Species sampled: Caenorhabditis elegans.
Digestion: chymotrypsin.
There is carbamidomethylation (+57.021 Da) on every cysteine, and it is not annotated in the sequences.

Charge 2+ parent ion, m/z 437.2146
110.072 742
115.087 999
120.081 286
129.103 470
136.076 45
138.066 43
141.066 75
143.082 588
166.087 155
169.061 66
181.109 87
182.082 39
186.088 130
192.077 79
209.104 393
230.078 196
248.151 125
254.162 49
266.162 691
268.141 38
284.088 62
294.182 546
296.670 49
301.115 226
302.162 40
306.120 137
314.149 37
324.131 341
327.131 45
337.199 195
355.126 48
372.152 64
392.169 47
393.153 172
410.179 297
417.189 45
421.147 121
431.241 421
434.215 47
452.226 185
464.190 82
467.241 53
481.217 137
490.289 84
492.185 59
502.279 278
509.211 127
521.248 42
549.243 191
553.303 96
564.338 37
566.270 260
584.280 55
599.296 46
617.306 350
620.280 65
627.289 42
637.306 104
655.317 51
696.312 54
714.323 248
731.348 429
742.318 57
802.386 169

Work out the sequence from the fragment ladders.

The precursor at m/z 437.2146 with charge 2+ has a neutral mass of 872.415 Da.

For the y series, read from the C-terminus and start from water plus a proton (19.018):
y1 166.087: +147.069 = F
y2 294.182: +128.095 = K
y3 431.241: +137.059 = H
y4 502.279: +71.038 = A
y5 617.306: +115.027 = D
y6 731.348: +114.042 = N
y7 802.386: +71.038 = A
From the end of the y ladder to the whole peptide (MH+): 71.04 = A

The b ions, taken from the N-terminus, build up from a proton (1.007):
b2 143.082: +142.075 = tentatively A + A
b4 372.152: +229.070 = maybe D + N; order not shown

The match is AANDAHKF (calculated mass 872.414 Da).

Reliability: 99%
Peak labels:
  166.087 y1
  294.182 y2
  431.241 y3
  502.279 y4
  617.306 y5
  731.348 y6
  802.386 y7
  143.082 b2
  372.152 b4
  599.296 y5-H2O
  714.323 y6-NH3
  355.126 b4-NH3
  115.087 a2
  181.109 int(AH-CO)
  186.088 int(AN)
  209.104 int(AH)
  230.078 int(ND)
  266.162 int(HK)
  301.115 int(AND)
  324.131 int(DAH)
  337.199 int(AHK)
  452.226 int(DAHK)
  110.072 imm. H
  120.081 imm. F